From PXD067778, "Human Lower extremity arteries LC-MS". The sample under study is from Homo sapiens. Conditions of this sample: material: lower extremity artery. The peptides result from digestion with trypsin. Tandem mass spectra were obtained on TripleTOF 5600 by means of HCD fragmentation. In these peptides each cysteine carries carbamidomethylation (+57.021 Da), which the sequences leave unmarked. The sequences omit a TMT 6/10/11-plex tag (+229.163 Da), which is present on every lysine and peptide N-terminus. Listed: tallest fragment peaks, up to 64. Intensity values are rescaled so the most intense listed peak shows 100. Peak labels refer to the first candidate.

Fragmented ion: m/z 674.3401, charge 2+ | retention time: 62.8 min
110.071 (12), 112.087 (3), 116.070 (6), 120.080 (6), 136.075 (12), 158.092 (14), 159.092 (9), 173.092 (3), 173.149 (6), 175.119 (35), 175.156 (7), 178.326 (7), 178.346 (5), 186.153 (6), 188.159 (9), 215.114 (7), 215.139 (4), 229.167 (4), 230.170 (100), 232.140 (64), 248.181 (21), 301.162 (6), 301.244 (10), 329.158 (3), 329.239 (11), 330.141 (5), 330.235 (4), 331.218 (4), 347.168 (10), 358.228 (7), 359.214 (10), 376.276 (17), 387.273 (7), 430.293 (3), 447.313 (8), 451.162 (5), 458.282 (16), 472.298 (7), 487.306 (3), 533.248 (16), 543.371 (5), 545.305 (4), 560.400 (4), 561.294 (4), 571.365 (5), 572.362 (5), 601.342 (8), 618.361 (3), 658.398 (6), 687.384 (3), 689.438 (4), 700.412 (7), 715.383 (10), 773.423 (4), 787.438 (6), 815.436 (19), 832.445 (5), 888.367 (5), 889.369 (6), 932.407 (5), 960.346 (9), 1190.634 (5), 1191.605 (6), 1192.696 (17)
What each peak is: 230.17 [whole tag], 232.14 [y2], 175.12 [y1], 815.44 [b5], 458.28 [b2], 533.25 [y4], 158.09 [y1-NH3], 329.24 [b1], 301.24 [a1], 347.17 [y3], 159.09 [Imm-W], 700.41 [b4], 215.11 [y2-NH3], 787.44 [a5], 330.14 [y3-NH3], 571.37 [b3], 543.37 [a3], 112.09 [Imm-R-NH3], 329.16 [y3-H2O]
Sequences that fit: {"VELEDWN[+0.9840]GR": "99%"}
PTMs: deamidation on N7
Chemical formula: C56[13C]4H91N14[15N]O20
Calculated monoisotopic mass: 1346.6669 Da
Bonds covered: 8 of 8
Source protein: Fibrinogen gamma chain (FGG, P02679)
Location: 274-282
Organism: Homo sapiens
Observed mass: 1346.666 Da